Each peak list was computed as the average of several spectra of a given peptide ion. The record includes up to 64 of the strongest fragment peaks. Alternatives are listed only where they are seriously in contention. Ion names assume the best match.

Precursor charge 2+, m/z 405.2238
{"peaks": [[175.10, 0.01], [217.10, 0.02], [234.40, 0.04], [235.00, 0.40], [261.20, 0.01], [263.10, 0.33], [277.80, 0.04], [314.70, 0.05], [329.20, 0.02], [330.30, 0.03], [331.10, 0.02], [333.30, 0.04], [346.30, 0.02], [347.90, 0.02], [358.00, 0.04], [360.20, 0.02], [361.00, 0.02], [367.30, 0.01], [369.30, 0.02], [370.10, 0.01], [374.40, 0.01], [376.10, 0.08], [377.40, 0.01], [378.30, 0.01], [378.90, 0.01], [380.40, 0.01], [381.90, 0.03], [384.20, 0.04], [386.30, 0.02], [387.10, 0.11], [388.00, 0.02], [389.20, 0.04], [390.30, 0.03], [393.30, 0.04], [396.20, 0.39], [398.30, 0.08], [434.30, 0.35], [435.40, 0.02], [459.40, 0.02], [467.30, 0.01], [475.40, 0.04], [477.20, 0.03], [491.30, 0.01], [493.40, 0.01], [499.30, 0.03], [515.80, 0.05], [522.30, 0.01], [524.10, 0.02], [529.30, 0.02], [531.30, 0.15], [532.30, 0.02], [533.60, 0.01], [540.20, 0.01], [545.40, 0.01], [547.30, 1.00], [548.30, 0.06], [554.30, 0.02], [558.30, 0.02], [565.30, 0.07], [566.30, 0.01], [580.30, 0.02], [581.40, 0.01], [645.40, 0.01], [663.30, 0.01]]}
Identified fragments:
217.10	y2-NH3
235.00	a2
263.10	b2
333.30	y3
376.10	b3
396.20	p-H2O 2+
434.30	y4
435.40	y4 iso1
477.20	b4
547.30	y5
558.30	b5-H2O
ID: DFITVSK 99%
Calculated monoisotopic mass: 808.4331 Da | Explained intensity: 63% | Cleavages seen: 3 of 6 | Residues the ladder does not order: D1-F2, V5-K7

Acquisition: The biological material was derived from Schizosaccharomyces pombe. The fragments were produced by CID. Fragment tolerance: 0.5 m/z.